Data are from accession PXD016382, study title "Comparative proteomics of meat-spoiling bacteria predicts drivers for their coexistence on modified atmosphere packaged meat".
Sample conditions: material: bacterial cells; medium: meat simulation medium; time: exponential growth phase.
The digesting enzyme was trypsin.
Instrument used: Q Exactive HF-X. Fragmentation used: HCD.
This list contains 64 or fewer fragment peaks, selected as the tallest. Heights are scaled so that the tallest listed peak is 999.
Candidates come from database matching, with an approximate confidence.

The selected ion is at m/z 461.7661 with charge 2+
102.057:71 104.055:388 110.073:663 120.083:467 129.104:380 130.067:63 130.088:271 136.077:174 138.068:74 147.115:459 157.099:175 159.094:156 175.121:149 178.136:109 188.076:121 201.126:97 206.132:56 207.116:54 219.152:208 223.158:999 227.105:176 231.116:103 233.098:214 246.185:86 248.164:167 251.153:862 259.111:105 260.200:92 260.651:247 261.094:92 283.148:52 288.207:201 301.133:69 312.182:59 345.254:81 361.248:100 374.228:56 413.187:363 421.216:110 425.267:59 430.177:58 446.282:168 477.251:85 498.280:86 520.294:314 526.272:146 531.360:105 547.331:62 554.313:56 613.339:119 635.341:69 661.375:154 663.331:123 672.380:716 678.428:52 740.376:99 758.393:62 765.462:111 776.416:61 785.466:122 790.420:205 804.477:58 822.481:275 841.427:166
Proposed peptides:
  HLPEWLK - near certain
Modified residues: none
Calculated monoisotopic mass: 921.5072 Da
Share of listed intensity explained: 50%
Precursor neutral mass: 921.518 Da
Interpreted peaks:
102.057 71 imm E
104.055 388 ?
110.073 663 imm H
120.083 467 ?
129.104 380 y1-18
130.067 63 ?
130.088 271 y1-17
136.077 174 ?
138.068 74 ?
147.115 459 y1
157.099 175 ?
159.094 156 imm W
175.121 149 ?
178.136 109 ?
188.076 121 ?
201.126 97 ?
206.132 56 ?
207.116 54 ?
219.152 208 ?
223.158 999 a2
227.105 176 int PE
231.116 103 ?
233.098 214 ?
246.185 86 ?
248.164 167 ?
251.153 862 b2
259.111 105 ?
260.200 92 y2
260.651 247 ?
261.094 92 ?
283.148 52 ?
288.207 201 ?
301.133 69 ?
312.182 59 ?
345.254 81 ?
361.248 100 ?
374.228 56 ?
413.187 363 int PEW
421.216 110 ?
425.267 59 ?
430.177 58 ?
446.282 168 y3
477.251 85 b4
498.280 86 ?
520.294 314 ?
526.272 146 int LPEW
531.360 105 ?
547.331 62 ?
554.313 56 ?
613.339 119 ?
635.341 69 a5
661.375 154 ?
663.331 123 b5
672.380 716 y5
678.428 52 ?
740.376 99 ?
758.393 62 ?
765.462 111 ?
776.416 61 b6
785.466 122 y6
790.420 205 ?
804.477 58 ?
822.481 275 ?
841.427 166 ?
Probable second peptide in the scan: MENWLTK, charge 2, m/z 461.23; its peaks: y2 248.164, b2 261.094, y3 361.248, y4 547.331, y5 661.375, y6 790.420